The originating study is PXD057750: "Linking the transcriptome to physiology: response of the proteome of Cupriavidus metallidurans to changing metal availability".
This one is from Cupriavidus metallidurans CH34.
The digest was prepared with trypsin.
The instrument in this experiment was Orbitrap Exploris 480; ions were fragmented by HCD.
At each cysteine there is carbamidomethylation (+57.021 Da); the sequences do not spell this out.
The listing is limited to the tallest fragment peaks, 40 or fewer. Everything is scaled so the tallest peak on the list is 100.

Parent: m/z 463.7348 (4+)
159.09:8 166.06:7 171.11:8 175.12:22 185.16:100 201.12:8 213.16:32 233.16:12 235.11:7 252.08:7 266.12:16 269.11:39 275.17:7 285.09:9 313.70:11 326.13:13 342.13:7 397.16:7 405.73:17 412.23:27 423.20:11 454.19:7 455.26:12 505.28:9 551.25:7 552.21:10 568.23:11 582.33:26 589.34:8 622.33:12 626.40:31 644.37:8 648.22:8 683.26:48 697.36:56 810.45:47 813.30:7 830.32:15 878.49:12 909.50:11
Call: MHGAGNDFIVLDGIHQK
ID confidence: almost certain
Calculated monoisotopic mass: 1850.9098 Da; Precursor error: +0.2 ppm; Backbone bonds with an ion: 13 of 16; Protein match: Diaminopimelate epimerase (dapF, Q1LS37); Neutral mass: 1850.910 Da; Residues whose order the peaks leave open: M1-H2, G13-I14, Q16-K17
Annotated peaks:
185.16,int(IV-CO)
697.36,y6
683.26,b7
810.45,y7
269.11,b2
213.16,int(IV)
412.23,y3
582.33,y5
405.73,y7++
266.12,int(HQ)
830.32,b8
326.13,b3
455.26,y8++
568.23,b6
423.20,int(DGIH)
171.11,int(GI)
342.13,b7++
397.16,b4
454.19,b5
813.30,b8-NH3
275.17,y2